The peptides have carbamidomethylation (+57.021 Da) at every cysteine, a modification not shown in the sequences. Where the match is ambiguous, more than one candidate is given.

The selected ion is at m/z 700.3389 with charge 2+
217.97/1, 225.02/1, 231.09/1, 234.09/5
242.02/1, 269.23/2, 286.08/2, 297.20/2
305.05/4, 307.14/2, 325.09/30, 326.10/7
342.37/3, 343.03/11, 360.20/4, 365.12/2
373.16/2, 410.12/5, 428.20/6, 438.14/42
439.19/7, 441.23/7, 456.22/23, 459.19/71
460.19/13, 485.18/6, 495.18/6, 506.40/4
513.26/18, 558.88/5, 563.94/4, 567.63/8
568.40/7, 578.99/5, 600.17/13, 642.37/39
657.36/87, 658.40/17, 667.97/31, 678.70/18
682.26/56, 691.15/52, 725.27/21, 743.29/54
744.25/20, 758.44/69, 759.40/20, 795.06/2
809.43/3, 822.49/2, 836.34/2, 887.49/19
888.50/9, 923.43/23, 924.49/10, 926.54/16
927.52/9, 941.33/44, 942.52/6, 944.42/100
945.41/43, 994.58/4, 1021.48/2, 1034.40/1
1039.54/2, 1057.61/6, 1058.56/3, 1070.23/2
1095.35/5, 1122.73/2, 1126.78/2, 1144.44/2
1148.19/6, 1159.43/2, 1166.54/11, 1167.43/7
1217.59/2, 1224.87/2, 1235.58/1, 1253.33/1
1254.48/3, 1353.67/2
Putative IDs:
1. (+26.02)-GGDSIGETPTPGASK (90%)
Modifications: an acetaldehyde adduct on the N-terminus
Theoretical neutral mass: 1398.6627 Da
Error: +0.4 ppm
Source protein: Splicing factor 3B subunit 1 (SF3B1, O75533)
Measured neutral mass: 1398.663 Da
Order not shown by the fragments: G1-S4, P9-T10, P11-G12, S14-K15
Fragment annotation:
y2+: 234.09
y3+: 305.05
b4-H2O+: 325.09
b4+: 343.03
a5+: 428.20
b5-H2O+: 438.14
y5-H2O+: 441.23
b5+: 456.22
y5+: 459.19
y5+ M+1: 460.19
a6+: 485.18
b6-H2O+: 495.18
b6+: 513.26
b7+: 642.37
y7+: 657.36
y7+ M+1: 658.40
parent-H2O++: 691.15
b8-H2O+: 725.27
b8+: 743.29
b8+ M+1: 744.25
y8+: 758.44
y8+ M+1: 759.40
b9-H2O+: 822.49
y9+: 887.49
y9+ M+1: 888.50
b10-H2O+: 923.43
b10-H2O+ M+1: 924.49
y10-H2O+: 926.54
y10-H2O+ M+1: 927.52
b10+: 941.33
b10+ M+1: 942.52
y10+: 944.42
y10+ M+1: 945.41
b11-NH3+: 1021.48
y11-H2O+: 1039.54
y11+: 1057.61
y11+ M+1: 1058.56
b13+: 1166.54
b13+ M+1: 1167.43
b14-H2O+: 1235.58

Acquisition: organism=Homo sapiens. Sample details: strain: MCF-7; material: cells; extract: immunoprecipitate, in-gel trypsin digest. Proteolytic enzyme: trypsin. Fragment m/z values are accurate only to about 0.5.